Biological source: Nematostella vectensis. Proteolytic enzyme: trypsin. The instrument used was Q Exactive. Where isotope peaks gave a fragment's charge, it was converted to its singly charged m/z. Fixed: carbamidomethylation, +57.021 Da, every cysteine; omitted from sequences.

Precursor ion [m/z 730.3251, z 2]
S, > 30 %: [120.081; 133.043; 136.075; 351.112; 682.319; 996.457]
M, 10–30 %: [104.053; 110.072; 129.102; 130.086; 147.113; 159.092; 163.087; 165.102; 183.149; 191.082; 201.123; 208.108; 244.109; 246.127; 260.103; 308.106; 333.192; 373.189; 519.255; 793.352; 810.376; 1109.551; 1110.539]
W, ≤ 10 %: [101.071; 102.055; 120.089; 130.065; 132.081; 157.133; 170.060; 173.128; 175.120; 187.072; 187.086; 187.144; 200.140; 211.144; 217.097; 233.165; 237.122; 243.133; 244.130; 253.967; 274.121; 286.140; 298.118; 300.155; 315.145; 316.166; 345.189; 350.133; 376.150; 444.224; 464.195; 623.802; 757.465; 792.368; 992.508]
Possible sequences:
1. (carb)-FCIWQYGEWK (confidence 0.90)
Chemical formula: C70H90N16O17S; Calculated mass: 1458.6391 Da; Explained intensity: 68%; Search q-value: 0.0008; Observed mass: 1458.636 Da; Stretches of unproven order: G7-E8
Fragment matches:
immonium Q: 101.071
immonium E: 102.055
immonium F: 120.081
y1-H2O: 129.102
y1-NH3: 130.086
immonium C(cam): 133.043
immonium Y: 136.075
y1: 147.113
immonium W: 159.092
a1: 163.087
internal GE: 187.072
b1: 191.082
internal CI-CO: 246.127
internal CI: 274.121
internal WQ: 315.145
y2-NH3: 316.166
y2: 333.192
internal YGE: 350.133
b2: 351.112
y3-H2O: 444.224
b3: 464.195
y4: 519.255
y5: 682.319
y6-H2O: 792.368
y6-NH3: 793.352
y6: 810.376
y7: 996.457